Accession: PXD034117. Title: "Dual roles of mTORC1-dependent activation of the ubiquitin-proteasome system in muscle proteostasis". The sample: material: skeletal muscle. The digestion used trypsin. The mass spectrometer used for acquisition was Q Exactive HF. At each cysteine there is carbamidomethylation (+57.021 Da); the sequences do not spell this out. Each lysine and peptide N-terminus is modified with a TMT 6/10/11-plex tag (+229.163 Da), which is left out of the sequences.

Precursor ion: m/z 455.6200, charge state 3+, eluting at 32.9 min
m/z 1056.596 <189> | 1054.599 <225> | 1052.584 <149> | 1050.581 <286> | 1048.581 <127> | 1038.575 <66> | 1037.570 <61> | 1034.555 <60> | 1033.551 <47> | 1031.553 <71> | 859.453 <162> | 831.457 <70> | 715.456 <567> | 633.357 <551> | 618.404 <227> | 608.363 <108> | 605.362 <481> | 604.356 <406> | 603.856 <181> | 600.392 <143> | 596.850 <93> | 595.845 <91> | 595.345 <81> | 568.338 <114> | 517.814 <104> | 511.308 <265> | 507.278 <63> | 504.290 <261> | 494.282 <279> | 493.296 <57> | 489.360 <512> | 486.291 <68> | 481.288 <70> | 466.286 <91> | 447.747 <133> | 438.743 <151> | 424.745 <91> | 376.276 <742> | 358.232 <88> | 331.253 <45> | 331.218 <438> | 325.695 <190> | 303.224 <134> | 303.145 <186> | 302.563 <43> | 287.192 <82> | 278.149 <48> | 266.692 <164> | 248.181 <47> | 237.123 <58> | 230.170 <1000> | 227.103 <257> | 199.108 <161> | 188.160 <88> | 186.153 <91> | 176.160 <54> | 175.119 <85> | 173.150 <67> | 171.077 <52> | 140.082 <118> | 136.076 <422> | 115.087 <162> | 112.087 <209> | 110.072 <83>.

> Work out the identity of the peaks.
y1+ +K 376.276; y2+ +I 489.360; y3+ +E 618.404; y4+ +P 715.456; y4++ 358.232; y6++ +YR 517.814; b1+ +T 331.218; b2+ +Y 494.282; b3++ +R 325.695; b5++ +PE 438.743; y3-H2O+ 600.392; b3-NH3+ 633.357; b5-NH3+ 859.453; a1+ 303.224; a2+ 466.286; int PE-CO 199.108; int PE 227.103; R-NH3 immonium 112.087; Y immonium 136.076; tag ion 230.170

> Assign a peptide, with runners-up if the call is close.
TYRPEIK
P(correct): 0.90

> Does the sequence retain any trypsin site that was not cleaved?
Count: 0.